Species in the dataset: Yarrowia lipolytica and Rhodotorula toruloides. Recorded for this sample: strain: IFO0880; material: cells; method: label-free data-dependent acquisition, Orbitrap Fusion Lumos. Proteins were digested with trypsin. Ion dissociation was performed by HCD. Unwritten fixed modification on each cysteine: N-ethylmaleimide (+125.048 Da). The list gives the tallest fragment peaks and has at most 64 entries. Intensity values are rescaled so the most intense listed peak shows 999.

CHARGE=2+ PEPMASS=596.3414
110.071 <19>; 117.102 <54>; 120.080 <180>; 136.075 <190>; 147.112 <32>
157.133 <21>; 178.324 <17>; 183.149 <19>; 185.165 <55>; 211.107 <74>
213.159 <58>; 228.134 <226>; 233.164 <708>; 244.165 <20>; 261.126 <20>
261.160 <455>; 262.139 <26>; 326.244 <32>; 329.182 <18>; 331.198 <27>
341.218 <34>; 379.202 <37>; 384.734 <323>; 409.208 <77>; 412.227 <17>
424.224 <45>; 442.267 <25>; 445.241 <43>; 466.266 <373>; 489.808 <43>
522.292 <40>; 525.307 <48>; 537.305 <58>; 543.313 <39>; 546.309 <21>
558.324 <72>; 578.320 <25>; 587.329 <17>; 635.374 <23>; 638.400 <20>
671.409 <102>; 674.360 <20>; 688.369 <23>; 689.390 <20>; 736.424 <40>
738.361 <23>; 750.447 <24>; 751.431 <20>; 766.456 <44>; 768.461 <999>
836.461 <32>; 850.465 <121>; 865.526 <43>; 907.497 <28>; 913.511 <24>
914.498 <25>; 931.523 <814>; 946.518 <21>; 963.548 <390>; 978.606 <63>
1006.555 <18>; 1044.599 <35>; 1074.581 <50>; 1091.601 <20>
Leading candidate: FIYPLLNSPK
Estimated confidence: secure
Alternative assignments: none found
Mods: none
Molecular formula: C59H90N12O14
Precursor mass error: -1.4 ppm
Matched intensity: 73%
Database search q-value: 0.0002
Observed mass: 1190.668 Da
Stretches of unproven order: none
Fragment matches:
* 147.112 = y1
* 244.165 = y2
* 331.198 = y3
* 445.241 = y4
* 558.324 = y5
* 671.409 = y6
* 768.461 = y7
* 384.734 = y7 2+
* 931.523 = y8
* 466.266 = y8 2+
* 1044.599 = y9
* 261.160 = b2
* 424.224 = b3
* 750.447 = y7-H2O
* 751.431 = y7-NH3
* 913.511 = y8-H2O
* 914.498 = y8-NH3
* 233.164 = a2
* 228.134 = internal-LN
* 341.218 = internal-LLN
* 525.307 = internal-PLLNS
* 120.080 = immonium F
* 136.075 = immonium Y